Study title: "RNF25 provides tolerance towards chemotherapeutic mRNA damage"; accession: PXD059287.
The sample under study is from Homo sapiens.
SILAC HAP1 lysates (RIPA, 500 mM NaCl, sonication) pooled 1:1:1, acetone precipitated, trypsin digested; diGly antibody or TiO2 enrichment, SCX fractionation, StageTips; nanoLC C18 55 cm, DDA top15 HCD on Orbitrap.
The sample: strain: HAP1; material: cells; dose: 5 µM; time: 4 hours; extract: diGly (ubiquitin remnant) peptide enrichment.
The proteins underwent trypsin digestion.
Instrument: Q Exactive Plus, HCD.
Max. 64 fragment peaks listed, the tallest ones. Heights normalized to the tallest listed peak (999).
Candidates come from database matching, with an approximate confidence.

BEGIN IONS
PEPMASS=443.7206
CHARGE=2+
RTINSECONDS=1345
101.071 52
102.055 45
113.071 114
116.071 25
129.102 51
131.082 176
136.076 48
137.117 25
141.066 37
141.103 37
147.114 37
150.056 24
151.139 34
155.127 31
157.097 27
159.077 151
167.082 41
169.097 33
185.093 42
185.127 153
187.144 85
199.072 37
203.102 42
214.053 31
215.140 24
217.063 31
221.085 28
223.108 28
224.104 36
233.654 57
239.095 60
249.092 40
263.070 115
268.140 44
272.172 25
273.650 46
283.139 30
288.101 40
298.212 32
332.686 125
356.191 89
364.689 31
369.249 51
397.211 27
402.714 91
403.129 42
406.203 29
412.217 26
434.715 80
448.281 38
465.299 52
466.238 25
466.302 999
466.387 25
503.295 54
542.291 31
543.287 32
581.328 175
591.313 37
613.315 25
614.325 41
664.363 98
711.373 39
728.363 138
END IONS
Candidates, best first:
1) GTM(+15.99)DPALR(+10.01), 0.99
Modifications: oxidation on M3 and a heavy SILAC label on R8
Mass error: +1.4 ppm
Cleavages seen: 6 of 7
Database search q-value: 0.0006
Assigned peaks: 185.13 = y1; 298.21 = y2; 369.25 = y3; 466.30 = y4; 233.65 = y4++; 581.33 = y5; 728.36 = y6; 364.69 = y6++; 159.08 = b2; 664.36 = y6-CH4SO; 332.69 = y6-CH4SO++; 406.20 = y7-H2O++; 141.07 = b2-H2O; 288.10 = b3-H2O; 403.13 = b4-H2O; 131.08 = a2; 434.72 = parent-H2O++; 141.10 = internal PA-CO; 169.10 = internal PA; 249.09 = internal TM(+15.99); 263.07 = internal M(+15.99)D; 397.21 = internal DPAL